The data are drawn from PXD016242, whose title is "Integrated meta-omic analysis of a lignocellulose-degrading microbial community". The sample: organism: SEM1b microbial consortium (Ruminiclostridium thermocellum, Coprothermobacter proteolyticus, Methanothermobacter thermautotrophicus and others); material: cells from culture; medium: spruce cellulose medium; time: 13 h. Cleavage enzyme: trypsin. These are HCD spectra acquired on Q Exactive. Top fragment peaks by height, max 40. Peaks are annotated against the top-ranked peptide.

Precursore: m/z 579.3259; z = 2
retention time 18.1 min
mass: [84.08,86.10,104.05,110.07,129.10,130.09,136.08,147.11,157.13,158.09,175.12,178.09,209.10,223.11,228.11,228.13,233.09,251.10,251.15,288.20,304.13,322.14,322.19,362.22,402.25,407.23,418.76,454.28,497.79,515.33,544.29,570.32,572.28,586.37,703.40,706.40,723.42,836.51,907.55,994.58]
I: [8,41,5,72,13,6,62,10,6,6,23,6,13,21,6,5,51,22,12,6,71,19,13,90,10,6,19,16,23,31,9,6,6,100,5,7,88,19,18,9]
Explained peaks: 175.12 -> y1 | 288.20 -> y2 | 402.25 -> y3 | 515.33 -> y4 | 586.37 -> y5 | 723.42 -> y6 | 362.22 -> y6++ | 836.51 -> y7 | 418.76 -> y7++ | 907.55 -> y8 | 454.28 -> y8++ | 994.58 -> y9 | 497.79 -> y9++ | 251.10 -> b2 | 322.14 -> b3 | 572.28 -> b5 | 158.09 -> y1-NH3 | 706.40 -> y6-NH3 | 233.09 -> b2-H2O | 304.13 -> b3-H2O | 223.11 -> a2 | 544.29 -> a5 | 570.32 -> prec-H2O++ | 209.10 -> int(HA) | 228.13 -> int(LN) | 251.15 -> int(LH) | 322.19 -> int(ALH) | 86.10 -> immonium L/I | 110.07 -> immonium H | 136.08 -> immonium Y
Match: YSALHALNLR
Est. probability: 0.99
Mods: none
Calculated monoisotopic mass: 1156.6353 Da
Precursor mass error: +1.7 ppm
Share of listed intensity explained: 92%
Backbone bonds with an ion: 9 of 9
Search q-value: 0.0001
Organism: Coprothermobacter proteolyticus
Observed mass: 1156.637 Da
Stretches of unproven order: none